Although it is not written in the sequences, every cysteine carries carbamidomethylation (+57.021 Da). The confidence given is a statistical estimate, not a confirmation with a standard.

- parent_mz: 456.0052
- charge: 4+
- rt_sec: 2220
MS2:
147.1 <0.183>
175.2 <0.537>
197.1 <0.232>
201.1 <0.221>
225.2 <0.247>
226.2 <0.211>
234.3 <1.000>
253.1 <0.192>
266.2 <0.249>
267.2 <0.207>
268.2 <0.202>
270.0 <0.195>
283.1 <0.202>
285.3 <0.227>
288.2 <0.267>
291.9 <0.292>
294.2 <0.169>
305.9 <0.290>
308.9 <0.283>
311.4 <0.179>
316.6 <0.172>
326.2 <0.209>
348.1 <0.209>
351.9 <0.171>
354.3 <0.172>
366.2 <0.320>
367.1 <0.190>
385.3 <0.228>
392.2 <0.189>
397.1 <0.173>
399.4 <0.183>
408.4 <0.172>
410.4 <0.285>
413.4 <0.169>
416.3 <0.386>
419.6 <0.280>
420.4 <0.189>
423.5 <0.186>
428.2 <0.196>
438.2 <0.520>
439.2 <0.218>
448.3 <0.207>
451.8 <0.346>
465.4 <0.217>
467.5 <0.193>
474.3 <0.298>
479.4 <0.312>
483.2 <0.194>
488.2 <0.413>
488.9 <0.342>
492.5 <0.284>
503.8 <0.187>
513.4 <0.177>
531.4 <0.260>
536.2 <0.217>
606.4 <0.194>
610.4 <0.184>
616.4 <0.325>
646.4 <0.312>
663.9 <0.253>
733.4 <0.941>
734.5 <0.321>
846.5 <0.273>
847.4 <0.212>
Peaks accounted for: 175.2 (y1 +R) | 288.2 (y2 +L) | 416.3 (y3 +K) | 531.4 (y4 +D) | 646.4 (y5 +D) | 733.4 (y6 +S) | 846.5 (y7 +L) | 492.5 (y8(2+) +H) | 606.4 (y10(2+) +ID) | 663.9 (y11(2+) +N[Deamidated]) | 285.3 (b2 +RK) | 610.4 (b5 +PLN[Deamidated]) | 305.9 (b5(2+)) | 488.2 (b8(2+) +IDH) | 479.4 (b8-18(2+)) | 354.3 (a3) | 451.8 (precursor-18(4+)) | 734.5 (y6 isotope)
Peptide: RKPLN[Deamidated]IDHLSDDKLR - 98%
Molecular formula: C78H133N25O25 | Precursor mass error: +0.7 ppm | Bonds covered: 11 of 14 | Precursor neutral mass: 1819.992 Da | Residues the ladder does not order: R1-K2, P3-L4, I6-D7

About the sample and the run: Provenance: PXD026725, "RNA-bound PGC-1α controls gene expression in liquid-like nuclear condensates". Sampled organism(s): Mus musculus. For digestion, trypsin was used. Fragment tolerance: 0.5 m/z.